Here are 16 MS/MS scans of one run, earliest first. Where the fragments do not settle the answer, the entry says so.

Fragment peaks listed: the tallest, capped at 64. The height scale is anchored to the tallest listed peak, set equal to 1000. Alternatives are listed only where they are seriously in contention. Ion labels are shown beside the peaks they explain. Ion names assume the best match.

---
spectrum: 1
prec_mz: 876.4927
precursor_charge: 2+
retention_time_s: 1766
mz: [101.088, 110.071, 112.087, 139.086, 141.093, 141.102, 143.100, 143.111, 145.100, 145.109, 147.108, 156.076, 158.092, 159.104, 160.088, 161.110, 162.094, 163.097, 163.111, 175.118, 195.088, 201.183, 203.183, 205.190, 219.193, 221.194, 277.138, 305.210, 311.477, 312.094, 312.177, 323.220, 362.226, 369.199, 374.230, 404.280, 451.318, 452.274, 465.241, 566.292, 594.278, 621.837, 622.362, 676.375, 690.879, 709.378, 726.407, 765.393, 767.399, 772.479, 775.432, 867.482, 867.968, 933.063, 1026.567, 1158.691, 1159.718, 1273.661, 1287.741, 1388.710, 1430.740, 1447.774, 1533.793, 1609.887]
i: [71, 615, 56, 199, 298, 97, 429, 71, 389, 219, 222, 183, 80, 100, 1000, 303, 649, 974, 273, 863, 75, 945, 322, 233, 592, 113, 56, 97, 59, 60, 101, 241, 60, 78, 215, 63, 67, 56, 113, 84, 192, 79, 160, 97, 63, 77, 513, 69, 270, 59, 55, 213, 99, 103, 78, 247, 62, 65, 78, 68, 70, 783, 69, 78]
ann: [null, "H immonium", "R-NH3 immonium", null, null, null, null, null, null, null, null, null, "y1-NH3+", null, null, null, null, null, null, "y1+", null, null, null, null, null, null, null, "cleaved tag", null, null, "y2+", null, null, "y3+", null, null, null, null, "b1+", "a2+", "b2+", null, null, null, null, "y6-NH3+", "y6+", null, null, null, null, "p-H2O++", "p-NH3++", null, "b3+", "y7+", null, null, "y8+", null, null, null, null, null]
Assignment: (+304.21)-C(+57.02)EK(+304.21)PFLGHR [99%]
Chemical formula: C64[13C]14H126N22[15N]2O19S
Calculated mass: 1750.9762 Da
Precursor error: -3.1 ppm
Intensity explained: 25%
Measured neutral mass: 1750.971 Da

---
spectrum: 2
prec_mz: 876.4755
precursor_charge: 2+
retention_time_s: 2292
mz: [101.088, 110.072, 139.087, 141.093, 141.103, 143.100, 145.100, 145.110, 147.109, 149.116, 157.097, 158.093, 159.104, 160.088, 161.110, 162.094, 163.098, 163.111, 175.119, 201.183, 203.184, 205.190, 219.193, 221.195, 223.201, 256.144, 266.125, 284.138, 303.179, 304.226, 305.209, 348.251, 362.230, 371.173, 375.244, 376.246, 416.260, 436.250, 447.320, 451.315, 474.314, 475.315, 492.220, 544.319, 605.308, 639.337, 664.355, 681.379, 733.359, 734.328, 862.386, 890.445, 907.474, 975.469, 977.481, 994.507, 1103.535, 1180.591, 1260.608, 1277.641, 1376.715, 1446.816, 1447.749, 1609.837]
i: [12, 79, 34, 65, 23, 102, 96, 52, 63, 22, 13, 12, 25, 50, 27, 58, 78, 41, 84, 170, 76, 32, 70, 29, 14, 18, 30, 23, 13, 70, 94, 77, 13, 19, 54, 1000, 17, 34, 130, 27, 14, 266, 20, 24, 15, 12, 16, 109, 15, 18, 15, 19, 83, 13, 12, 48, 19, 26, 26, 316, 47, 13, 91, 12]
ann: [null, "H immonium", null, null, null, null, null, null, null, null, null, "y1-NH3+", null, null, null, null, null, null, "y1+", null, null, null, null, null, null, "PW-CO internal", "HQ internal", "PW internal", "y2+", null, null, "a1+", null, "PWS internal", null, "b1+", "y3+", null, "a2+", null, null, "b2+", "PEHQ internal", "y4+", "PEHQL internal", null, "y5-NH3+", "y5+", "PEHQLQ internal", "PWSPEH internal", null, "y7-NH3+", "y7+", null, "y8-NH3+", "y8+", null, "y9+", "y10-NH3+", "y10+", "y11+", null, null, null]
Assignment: (+304.21)-AVPWSPEHQLQR [99%]
Chemical formula: C72[13C]7H122N23[15N]O21
Calculated mass: 1750.9422 Da
Precursor error: -3.3 ppm
Intensity explained: 61%
Species: Homo sapiens
Measured neutral mass: 1750.936 Da

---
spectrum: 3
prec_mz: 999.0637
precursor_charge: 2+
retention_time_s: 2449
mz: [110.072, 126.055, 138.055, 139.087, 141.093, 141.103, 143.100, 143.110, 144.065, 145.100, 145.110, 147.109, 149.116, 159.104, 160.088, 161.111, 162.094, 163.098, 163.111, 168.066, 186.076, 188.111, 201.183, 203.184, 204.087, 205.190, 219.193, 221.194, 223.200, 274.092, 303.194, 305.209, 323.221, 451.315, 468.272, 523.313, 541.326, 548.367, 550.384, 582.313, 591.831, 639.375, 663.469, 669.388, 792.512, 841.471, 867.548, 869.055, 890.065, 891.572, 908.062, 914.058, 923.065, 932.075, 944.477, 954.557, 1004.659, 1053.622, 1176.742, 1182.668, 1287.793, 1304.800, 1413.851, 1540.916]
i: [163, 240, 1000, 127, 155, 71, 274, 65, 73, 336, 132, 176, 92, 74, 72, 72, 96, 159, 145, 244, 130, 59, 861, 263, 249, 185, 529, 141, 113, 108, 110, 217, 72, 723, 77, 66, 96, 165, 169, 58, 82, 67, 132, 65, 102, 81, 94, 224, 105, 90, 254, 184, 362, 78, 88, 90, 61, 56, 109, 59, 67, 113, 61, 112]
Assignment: no reliable match
Measured neutral mass: 1996.113 Da

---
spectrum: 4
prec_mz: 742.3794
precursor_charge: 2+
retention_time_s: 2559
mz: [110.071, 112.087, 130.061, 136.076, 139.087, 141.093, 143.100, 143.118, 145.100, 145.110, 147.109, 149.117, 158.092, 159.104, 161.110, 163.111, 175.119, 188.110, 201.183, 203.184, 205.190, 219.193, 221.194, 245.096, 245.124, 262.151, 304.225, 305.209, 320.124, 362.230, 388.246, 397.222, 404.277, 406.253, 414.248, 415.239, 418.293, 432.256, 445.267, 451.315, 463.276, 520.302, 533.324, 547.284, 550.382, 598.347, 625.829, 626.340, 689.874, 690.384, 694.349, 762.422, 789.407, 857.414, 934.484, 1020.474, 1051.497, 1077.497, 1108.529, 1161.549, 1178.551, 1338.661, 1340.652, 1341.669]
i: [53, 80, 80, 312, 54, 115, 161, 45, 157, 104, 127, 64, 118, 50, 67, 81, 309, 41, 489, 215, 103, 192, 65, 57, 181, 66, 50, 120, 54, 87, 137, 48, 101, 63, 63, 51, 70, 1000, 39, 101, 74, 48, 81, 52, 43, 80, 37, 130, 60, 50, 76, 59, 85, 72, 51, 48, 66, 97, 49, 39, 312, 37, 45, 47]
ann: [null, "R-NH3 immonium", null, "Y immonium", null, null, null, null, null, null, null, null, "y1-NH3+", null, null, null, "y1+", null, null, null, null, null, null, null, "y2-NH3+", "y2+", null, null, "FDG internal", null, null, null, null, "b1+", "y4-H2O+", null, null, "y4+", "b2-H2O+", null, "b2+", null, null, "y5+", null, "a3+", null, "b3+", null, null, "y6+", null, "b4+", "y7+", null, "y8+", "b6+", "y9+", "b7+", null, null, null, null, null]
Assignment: (+304.21)-TGYYFDGISR picked at isotope +1 [99%]
Chemical formula: C61[13C]7H99N16[15N]O20
Calculated mass: 1481.7457 Da
Intensity explained: 44%
Species: Homo sapiens
Measured neutral mass: 1482.744 Da (M+1 peak)

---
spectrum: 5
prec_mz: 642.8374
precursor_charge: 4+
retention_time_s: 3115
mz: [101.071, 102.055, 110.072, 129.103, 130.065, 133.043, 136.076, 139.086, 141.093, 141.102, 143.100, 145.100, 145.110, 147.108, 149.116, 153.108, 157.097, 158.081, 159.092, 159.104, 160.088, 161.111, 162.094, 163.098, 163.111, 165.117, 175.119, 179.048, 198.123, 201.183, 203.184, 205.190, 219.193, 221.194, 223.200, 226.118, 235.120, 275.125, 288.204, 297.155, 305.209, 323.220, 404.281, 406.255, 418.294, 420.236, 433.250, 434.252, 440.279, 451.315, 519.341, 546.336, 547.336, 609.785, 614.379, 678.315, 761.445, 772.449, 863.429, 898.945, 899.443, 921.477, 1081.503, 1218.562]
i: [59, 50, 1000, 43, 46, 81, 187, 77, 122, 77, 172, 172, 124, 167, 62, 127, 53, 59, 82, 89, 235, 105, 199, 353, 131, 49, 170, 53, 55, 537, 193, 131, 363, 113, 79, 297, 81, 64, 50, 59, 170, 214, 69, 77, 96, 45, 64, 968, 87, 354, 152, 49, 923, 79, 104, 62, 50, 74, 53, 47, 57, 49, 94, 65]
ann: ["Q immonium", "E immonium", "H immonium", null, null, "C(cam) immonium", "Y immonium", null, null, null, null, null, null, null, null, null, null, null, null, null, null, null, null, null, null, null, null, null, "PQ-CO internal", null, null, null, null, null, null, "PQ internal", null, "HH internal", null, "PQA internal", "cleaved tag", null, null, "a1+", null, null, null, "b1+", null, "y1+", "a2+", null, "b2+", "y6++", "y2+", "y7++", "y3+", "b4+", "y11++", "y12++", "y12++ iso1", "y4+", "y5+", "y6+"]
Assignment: (+304.21)-ELPQASGLLHHC(+57.02)C(+57.02)FYK(+304.21) [99%]
Chemical formula: C101[13C]14H178N30[15N]2O30S2
Calculated mass: 2567.3238 Da
Precursor error: -1.3 ppm
Intensity explained: 51%
Species: Homo sapiens
Measured neutral mass: 2567.320 Da

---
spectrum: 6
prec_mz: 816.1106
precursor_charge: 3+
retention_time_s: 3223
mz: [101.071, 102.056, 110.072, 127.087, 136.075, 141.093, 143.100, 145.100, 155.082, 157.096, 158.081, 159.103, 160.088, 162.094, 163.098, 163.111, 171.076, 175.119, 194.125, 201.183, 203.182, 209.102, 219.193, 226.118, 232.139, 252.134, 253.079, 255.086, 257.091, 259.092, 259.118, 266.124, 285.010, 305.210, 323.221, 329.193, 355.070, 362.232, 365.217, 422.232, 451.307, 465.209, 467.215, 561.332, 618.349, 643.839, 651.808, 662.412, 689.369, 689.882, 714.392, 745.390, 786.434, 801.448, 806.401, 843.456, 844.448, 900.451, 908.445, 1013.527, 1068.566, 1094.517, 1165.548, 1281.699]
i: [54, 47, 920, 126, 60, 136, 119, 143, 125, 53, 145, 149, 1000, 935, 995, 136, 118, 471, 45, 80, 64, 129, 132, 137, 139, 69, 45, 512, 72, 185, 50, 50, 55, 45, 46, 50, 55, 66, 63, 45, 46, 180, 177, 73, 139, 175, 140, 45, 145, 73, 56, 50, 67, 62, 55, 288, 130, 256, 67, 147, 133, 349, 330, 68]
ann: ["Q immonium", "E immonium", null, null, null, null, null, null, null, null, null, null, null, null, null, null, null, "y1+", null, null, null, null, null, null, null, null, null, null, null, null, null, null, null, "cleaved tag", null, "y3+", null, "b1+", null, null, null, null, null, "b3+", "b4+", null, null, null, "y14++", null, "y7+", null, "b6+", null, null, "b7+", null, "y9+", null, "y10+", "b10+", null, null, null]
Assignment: (+304.21)-GAQGPAGPAGPPGLIGEQGISGPR picked at isotope +1 [90%]
Chemical formula: C99[13C]7H173N32[15N]O33
Calculated mass: 2444.3079 Da
Intensity explained: 18%
Species: Homo sapiens
Measured neutral mass: 2445.310 Da (M+1 peak)

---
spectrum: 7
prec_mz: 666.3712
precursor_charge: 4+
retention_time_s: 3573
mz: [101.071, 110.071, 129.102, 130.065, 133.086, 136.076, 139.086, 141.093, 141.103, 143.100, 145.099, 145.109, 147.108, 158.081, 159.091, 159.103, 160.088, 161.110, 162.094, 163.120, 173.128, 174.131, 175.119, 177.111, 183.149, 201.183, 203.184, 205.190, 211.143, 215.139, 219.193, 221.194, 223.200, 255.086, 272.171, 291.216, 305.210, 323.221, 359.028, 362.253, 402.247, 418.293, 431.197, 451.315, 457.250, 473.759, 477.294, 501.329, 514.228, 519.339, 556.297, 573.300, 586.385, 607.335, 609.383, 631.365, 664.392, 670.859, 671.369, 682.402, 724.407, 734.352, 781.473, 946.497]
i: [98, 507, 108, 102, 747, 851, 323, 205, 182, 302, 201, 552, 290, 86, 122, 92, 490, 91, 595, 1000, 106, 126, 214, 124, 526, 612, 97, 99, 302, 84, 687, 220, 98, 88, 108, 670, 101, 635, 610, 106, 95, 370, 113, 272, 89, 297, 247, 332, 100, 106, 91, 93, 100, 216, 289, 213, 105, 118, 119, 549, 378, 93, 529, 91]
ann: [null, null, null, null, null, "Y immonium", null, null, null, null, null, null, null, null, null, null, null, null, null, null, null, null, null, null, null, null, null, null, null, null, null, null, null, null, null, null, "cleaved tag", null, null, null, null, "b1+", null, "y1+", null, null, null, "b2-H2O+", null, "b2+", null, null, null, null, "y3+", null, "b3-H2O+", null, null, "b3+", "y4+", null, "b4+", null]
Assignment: (+304.21)-ITYVPITGGTPSM(+15.99)VTVDGTK(+304.21) picked at isotope +1 [45%] or (+304.21)-ITYVPITGGTP(+15.99)SMVTVDGTK(+304.21) picked at isotope +1 [20%] or (+304.21)-ITYVP(+15.99)ITGGTPSMVTVDGTK(+304.21) picked at isotope +1 [20%]
Species: Homo sapiens
Measured neutral mass: 2661.456 Da (M+1 peak)

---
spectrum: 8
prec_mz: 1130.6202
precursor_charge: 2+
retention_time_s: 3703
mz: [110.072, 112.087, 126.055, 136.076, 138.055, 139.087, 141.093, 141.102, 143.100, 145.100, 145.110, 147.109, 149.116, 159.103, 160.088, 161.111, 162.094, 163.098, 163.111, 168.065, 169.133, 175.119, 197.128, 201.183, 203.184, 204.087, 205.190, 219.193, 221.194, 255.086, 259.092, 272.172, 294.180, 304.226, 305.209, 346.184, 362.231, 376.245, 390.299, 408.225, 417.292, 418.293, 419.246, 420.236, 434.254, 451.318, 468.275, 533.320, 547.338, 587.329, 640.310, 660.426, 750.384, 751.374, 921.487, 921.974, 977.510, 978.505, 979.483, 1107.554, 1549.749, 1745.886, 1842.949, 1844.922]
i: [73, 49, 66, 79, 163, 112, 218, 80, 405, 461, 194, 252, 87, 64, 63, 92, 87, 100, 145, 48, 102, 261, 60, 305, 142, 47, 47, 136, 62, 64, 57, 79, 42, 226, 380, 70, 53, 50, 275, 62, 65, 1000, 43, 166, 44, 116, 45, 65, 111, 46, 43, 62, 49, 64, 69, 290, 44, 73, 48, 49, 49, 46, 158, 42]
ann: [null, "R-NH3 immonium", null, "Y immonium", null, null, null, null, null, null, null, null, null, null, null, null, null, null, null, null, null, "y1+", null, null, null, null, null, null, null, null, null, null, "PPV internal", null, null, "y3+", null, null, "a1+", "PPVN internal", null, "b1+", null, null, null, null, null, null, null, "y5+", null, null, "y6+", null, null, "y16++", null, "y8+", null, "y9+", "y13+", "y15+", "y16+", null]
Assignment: (+304.21)-IPPVNTNLEN(+0.98)LYLQGNR [55%] or (+304.21)-IPPVNTNLENLYLQ(+0.98)GNR [25%] or something unlisted [20%]
Measured neutral mass: 2259.226 Da

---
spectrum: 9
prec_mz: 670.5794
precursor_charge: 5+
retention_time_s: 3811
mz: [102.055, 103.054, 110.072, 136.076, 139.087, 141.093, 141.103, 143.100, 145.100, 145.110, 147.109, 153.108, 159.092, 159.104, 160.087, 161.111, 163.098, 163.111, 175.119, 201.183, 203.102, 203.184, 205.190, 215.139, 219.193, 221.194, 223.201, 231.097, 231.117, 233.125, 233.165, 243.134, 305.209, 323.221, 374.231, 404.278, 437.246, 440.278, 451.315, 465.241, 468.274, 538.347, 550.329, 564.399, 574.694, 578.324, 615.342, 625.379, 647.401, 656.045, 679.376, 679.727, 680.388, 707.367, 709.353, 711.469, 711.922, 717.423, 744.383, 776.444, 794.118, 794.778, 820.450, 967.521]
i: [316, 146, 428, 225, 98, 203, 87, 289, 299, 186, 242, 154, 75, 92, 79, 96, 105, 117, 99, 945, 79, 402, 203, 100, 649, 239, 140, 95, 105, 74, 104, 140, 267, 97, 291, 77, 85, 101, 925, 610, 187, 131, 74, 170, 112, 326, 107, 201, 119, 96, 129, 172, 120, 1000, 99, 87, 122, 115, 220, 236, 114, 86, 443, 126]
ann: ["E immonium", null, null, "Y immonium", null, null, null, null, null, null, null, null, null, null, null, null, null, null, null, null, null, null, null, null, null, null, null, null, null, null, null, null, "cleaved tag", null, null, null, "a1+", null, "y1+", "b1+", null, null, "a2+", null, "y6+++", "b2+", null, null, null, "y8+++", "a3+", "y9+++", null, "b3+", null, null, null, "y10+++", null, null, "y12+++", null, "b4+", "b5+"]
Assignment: (+304.21)-C(+57.02)LELFTELAEDK(+304.21)ENYK(+304.21)K(+304.21) picked at isotope +2 [98%]
Chemical formula: C122[13C]28H244N34[15N]4O44S
Calculated mass: 3345.8565 Da
Intensity explained: 38%
Species: Homo sapiens
Measured neutral mass: 3347.861 Da (M+2 peak)

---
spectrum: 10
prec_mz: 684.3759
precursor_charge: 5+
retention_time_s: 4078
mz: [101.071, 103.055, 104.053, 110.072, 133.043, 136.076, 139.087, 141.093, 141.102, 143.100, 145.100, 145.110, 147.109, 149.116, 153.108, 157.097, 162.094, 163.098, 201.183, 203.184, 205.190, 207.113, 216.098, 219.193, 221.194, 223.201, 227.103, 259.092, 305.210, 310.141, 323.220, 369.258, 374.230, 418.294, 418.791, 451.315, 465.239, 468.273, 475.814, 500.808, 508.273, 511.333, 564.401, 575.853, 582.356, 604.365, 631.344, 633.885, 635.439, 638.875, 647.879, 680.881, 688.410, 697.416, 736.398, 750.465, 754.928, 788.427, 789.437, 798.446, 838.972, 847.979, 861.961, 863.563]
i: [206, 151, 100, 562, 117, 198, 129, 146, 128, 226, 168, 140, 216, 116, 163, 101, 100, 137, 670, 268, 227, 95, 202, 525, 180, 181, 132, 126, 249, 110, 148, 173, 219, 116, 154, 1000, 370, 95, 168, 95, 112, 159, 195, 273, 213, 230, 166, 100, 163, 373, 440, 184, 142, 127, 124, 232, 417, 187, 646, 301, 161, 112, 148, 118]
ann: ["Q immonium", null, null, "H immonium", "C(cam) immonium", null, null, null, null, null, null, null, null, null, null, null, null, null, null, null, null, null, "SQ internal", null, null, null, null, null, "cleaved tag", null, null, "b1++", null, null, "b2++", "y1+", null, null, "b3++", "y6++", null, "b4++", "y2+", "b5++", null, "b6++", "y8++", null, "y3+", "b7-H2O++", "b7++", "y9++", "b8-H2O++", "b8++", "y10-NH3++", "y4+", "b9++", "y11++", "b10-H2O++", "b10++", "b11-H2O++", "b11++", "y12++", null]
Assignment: (+304.21)-K(+304.21)VNAEGSVDSVFSQVC(+57.02)THLDALK(+304.21) picked at isotope +1 [99%]
Chemical formula: C128[13C]21H246N39[15N]3O46S
Calculated mass: 3415.8538 Da
Intensity explained: 55%
Species: Homo sapiens
Measured neutral mass: 3416.843 Da (M+1 peak)

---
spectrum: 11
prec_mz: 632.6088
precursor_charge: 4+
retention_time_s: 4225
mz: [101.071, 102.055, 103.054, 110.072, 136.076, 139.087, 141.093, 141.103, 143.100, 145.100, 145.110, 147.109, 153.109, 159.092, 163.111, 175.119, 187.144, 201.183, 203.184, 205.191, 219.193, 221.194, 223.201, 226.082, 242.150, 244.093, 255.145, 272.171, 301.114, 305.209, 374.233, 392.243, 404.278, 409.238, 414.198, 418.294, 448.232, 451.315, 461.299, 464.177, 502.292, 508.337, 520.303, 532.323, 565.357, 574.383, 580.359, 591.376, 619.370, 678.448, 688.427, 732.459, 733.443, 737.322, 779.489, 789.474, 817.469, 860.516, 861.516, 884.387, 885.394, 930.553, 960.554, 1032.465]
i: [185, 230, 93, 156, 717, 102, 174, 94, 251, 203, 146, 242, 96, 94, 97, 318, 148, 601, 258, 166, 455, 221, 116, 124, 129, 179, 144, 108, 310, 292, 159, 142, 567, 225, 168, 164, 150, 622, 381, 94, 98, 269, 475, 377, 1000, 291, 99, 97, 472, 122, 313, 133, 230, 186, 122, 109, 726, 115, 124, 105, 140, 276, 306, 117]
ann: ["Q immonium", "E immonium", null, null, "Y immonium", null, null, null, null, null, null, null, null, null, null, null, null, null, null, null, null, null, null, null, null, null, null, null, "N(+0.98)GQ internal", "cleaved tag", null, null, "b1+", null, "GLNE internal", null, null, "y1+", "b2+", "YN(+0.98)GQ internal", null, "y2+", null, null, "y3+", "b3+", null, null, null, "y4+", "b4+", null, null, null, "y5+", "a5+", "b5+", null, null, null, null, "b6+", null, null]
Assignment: (+304.21)-VGLNELYN(+0.98)GQILETIGGK(+304.21) [85%] or something unlisted [15%]
Chemical formula: C99[13C]14H187N27[15N]2O35
Calculated mass: 2526.4155 Da
Precursor error: -3.7 ppm
Intensity explained: 44%
Species: Homo sapiens
Measured neutral mass: 2526.406 Da

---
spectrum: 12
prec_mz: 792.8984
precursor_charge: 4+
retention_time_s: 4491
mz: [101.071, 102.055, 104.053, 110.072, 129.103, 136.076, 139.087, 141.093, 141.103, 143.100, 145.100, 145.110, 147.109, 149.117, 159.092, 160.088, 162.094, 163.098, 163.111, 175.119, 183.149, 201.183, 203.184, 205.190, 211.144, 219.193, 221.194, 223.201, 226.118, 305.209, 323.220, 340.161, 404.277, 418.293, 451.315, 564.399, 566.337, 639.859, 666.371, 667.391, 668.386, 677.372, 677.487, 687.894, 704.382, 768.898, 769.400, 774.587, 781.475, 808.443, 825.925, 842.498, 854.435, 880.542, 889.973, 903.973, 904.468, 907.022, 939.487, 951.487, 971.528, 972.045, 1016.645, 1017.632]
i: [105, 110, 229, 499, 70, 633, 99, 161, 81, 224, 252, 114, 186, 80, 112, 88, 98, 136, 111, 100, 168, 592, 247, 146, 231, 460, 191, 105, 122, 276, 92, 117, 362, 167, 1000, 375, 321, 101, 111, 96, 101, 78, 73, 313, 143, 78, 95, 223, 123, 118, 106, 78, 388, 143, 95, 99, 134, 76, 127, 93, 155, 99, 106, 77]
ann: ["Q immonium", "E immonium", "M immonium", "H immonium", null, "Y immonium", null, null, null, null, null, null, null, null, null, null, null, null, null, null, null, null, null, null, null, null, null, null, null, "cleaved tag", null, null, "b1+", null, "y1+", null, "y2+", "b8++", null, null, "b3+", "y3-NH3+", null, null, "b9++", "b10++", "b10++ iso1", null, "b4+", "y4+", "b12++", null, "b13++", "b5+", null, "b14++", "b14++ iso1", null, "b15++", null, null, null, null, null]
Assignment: (+304.21)-VTYLVHNFEEGGGVAMGMYNQDK(+304.21) picked at isotope +1 [99%]
Chemical formula: C126[13C]14H215N35[15N]2O42S2
Calculated mass: 3166.5677 Da
Intensity explained: 45%
Species: Homo sapiens
Measured neutral mass: 3167.564 Da (M+1 peak)

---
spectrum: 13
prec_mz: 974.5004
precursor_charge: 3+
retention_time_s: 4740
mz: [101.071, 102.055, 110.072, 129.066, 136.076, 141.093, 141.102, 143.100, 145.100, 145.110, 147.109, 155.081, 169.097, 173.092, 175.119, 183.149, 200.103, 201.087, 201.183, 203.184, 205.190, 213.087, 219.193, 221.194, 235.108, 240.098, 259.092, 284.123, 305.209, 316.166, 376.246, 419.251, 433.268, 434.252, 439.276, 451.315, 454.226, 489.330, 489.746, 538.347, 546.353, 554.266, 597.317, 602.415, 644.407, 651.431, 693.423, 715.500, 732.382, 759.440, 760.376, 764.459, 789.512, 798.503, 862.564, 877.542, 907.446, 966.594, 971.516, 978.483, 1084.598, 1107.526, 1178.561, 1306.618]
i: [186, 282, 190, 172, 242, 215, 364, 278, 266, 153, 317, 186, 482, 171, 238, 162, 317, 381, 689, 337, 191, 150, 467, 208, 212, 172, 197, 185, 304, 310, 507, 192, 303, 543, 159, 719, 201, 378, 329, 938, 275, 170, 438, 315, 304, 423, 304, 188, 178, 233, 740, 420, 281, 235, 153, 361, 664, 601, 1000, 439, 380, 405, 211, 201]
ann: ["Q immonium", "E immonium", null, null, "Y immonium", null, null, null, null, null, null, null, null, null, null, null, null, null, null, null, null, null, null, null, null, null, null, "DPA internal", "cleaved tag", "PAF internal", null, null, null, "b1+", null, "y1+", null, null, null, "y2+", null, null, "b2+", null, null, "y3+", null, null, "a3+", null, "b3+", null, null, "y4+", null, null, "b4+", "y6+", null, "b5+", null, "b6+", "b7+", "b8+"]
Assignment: (+304.21)-EYYFAEAQIADFSDPAFISK(+304.21) picked at isotope +1 [99%]
Chemical formula: C123[13C]14H198N28[15N]2O40
Calculated mass: 2919.4792 Da
Intensity explained: 39%
Species: Homo sapiens
Measured neutral mass: 2920.479 Da (M+1 peak)

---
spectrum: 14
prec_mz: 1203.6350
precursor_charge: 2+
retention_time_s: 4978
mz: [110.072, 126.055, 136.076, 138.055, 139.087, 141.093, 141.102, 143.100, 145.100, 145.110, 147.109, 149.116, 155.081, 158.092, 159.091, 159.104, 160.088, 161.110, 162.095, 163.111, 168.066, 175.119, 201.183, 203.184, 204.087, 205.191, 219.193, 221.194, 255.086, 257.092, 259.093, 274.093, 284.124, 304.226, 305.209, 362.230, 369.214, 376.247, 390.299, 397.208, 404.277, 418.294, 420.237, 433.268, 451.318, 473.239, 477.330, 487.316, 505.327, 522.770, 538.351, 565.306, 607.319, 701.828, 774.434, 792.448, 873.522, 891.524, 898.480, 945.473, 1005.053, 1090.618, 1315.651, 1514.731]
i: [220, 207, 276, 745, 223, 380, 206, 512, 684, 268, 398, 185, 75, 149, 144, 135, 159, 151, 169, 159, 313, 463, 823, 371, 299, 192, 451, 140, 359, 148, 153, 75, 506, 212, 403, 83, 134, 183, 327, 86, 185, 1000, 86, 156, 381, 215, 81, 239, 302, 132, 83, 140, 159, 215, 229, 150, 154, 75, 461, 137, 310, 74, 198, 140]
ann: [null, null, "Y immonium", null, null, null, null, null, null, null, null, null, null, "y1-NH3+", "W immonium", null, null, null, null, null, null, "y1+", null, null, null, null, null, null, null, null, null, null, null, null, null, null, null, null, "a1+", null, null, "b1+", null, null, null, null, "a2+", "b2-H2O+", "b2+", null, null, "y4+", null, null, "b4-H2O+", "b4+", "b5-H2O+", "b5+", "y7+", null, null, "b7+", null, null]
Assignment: (+304.21)-LSWTVAQGPFDSFVVQYR picked at isotope +2 [90%]
Chemical formula: C106[13C]7H166N27[15N]O30
Calculated mass: 2403.2530 Da
Intensity explained: 26%
Species: Homo sapiens
Measured neutral mass: 2405.255 Da (M+2 peak)

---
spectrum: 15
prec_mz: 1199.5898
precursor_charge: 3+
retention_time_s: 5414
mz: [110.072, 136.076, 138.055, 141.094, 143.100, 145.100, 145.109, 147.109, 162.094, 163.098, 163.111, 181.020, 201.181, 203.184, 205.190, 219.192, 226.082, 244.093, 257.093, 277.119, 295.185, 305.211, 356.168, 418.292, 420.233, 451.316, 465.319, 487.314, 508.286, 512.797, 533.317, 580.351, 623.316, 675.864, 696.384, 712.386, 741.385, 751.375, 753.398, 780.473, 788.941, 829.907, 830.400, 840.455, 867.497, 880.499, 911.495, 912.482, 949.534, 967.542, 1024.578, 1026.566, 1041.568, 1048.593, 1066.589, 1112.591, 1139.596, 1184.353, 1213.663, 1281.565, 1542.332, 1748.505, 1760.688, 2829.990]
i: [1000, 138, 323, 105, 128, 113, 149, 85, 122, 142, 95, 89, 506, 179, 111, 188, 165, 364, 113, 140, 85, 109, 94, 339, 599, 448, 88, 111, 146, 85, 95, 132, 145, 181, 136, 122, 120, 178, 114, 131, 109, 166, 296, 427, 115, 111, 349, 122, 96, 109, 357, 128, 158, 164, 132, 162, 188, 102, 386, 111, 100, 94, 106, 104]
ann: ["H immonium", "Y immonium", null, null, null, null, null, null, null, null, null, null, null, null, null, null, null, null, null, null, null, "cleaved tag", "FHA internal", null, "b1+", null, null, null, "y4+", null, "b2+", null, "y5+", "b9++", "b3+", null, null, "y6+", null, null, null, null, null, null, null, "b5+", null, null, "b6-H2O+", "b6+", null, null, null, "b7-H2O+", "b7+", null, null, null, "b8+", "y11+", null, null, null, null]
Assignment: (+304.21)-DLYLASVFHATAFELDTDGNPFDQDIYGR picked at isotope +2 [90%]
Chemical formula: C156[13C]7H236N39[15N]O52
Calculated mass: 3593.7257 Da
Intensity explained: 33%
Species: Homo sapiens
Measured neutral mass: 3595.748 Da (M+2 peak)

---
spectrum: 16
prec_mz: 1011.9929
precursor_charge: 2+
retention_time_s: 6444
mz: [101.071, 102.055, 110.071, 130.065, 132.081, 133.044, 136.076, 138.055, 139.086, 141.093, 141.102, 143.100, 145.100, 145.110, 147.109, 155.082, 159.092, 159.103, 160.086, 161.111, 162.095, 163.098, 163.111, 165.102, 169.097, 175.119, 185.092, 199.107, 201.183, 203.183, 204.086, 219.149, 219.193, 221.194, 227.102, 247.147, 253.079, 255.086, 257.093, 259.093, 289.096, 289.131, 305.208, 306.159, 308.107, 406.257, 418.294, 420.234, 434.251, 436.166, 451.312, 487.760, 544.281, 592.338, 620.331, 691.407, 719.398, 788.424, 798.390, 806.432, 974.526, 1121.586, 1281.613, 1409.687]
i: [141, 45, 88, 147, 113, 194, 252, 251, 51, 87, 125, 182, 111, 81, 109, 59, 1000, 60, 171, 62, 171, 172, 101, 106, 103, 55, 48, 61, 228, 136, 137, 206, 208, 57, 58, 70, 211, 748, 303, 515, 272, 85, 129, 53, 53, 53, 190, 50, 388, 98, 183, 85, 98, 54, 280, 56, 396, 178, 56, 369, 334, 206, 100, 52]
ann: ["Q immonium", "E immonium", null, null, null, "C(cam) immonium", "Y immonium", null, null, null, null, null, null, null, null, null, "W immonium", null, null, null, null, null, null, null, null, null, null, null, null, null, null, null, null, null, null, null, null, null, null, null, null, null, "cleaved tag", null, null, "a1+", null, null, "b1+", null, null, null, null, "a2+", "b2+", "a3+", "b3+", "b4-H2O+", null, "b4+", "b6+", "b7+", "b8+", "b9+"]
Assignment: (+304.21)-EWVSPAFC(+57.02)QWFVY [99%]
Chemical formula: C92[13C]7H131N20[15N]O23S
Calculated mass: 2021.9653 Da
Precursor error: +3.0 ppm
Intensity explained: 39%
Species: Homo sapiens
Measured neutral mass: 2021.971 Da

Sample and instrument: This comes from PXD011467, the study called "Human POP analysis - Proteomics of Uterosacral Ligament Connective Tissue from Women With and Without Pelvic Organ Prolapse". Sample species: Homo sapiens. The study looks for proteins that differ in uterosacral ligament connective tissue between women with pelvic organ prolapse and control women. Tissue from four prolapse patients and four controls was labelled with iTRAQ, and the labelled samples were pooled and analysed together; candidates were checked by western blot. Sample conditions: material: uterosacral ligament connective tissue. The digestion used trypsin. Source instrument: Q Exactive.